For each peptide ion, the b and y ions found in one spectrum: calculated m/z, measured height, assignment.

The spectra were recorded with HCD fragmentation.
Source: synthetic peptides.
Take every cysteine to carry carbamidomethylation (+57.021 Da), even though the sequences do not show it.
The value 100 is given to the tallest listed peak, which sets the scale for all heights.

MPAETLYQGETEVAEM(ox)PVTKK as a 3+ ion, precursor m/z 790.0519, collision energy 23
147.113 18 y1
229.101 29 b2
275.208 11 y2
300.138 42 b3
360.210 8 y6++
376.255 18 y3
429.180 50 b4
460.250 24 y8++
509.784 21 y9++
530.228 24 b5
572.377 45 y5
574.305 5 y10++
624.829 24 y11++
643.312 42 b6
717.861 34 y13++
719.412 18 y6
781.890 55 y14++
806.375 26 b7
848.455 39 y7
863.422 97 y15++
919.492 84 y8
919.964 47 y16++
934.434 32 b8
970.488 100 y17++
991.455 18 b9
1018.560 42 y9
1035.009 55 y18++
1070.528 97 y19++
1119.054 100 y20++
1147.603 21 y10
1248.650 16 y11
1350.588 24 b12
1434.714 8 y13
1449.657 8 b13

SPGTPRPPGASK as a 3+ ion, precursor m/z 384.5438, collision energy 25
147.113 7 y1
185.092 15 b2
234.145 4 y2
242.114 3 b3
343.161 4 b4
405.235 55 y8++
455.759 16 y9++
459.743 4 b10++
484.270 100 y10++
532.796 23 y11++
556.309 7 y6
809.463 8 y8

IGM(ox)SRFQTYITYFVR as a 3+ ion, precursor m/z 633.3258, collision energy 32
171.113 12 b2
175.119 15 y1
274.187 4 y2
318.148 4 b3
418.708 4 b7++
421.256 17 y3
469.232 9 b8++
550.763 2 b9++
561.281 4 b5
584.319 38 y4
657.829 2 b11++
685.367 100 y5
708.350 2 b6
790.915 17 y12++
798.451 53 y6
836.408 12 b7
864.432 20 y13++
892.943 75 y14++
937.456 20 b8
961.514 17 y7
1062.562 9 y8
1100.519 20 b9
1213.603 2 b10

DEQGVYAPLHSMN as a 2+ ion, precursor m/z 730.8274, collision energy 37
133.061 24 y1
245.077 74 b2
264.101 3 y2
349.668 2 y6++
351.133 3 y3
373.135 32 b3
430.157 86 b4
488.192 100 y4
529.225 8 b5
601.276 9 y5
698.329 87 y6
769.366 25 y7
932.429 16 y8
1031.498 3 y9
1088.519 8 y10

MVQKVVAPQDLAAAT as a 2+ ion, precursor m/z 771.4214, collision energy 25
120.066 6 y1
191.103 8 y2
231.116 7 b2
262.140 4 y3
333.177 6 y4
359.175 14 b3
487.270 6 b4
548.795 54 b10++
586.338 19 b5
605.337 46 b11++
640.855 79 b12++
676.374 52 b13++
685.407 76 b6
711.892 34 b14++
756.444 100 b7
786.399 56 y8
857.436 28 y9
981.555 7 b9
1096.582 10 b10
1209.666 12 b11
1280.703 12 b12
1351.740 7 b13

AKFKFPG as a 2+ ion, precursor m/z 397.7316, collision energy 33
173.092 100 y2
200.139 13 b2
311.689 1 b5++
320.160 54 y3
347.208 9 b3
360.216 1 b6++
362.213 10 y6++
448.255 7 y4
475.303 3 b4
595.324 17 y5
622.371 5 b5
723.419 2 y6

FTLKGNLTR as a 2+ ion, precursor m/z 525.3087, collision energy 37
175.119 18 y1
249.123 19 b2
276.167 4 y2
344.709 29 y6++
389.251 4 y3
401.251 9 y7++
451.775 11 y8++
503.294 8 y4
560.315 100 y5
688.410 60 y6
774.451 2 b7
801.494 33 y7
902.542 6 y8